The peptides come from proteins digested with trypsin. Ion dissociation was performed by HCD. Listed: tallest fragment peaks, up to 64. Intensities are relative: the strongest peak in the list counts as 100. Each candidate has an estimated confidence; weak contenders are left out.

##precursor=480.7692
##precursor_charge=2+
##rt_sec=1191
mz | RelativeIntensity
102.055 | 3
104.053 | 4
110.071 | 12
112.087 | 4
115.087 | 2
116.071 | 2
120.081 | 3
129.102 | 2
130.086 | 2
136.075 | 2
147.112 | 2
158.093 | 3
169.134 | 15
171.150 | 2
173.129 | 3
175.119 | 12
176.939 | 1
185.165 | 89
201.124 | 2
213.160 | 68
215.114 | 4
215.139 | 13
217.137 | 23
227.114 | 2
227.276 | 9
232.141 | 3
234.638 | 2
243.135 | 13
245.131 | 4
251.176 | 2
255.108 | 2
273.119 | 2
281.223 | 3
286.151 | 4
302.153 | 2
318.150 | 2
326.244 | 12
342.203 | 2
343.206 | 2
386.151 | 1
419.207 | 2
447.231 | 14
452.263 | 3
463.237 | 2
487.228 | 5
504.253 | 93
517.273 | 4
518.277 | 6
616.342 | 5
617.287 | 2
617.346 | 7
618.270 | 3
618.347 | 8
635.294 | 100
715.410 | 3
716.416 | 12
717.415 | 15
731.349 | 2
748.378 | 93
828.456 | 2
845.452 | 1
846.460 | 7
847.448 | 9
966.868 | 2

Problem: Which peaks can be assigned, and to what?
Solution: {"y1 +R": 175.119, "y2 +G": 232.141, "y5 +GSA": 447.231, "y6 +G": 504.253, "y7 +M": 635.294, "y7^2+": 318.150, "y8 +I": 748.378, "y9 +V": 847.448, "b2 +LV": 213.160, "b3 +I": 326.244, "y1-NH3": 158.093, "y2-NH3": 215.114, "y3-NH3": 286.151, "y6-NH3": 487.228, "y7-H2O": 617.287, "y7-NH3": 618.270, "y8-NH3": 731.349, "a2": 185.165, "IM-CO internal": 217.137, "IM internal": 245.131, "GGSA internal": 273.119, "IMG internal": 302.153, "immonium M": 104.053, "immonium R-NH3": 112.087}

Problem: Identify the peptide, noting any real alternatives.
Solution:
- LVIMGGSAGR (very high)
Probable second peptide in the scan: LEVVVNER, charge 2, m/z 479.27; its peaks: b2 243.135, b3 342.203, y4 517.273, y5 616.342, y6 715.410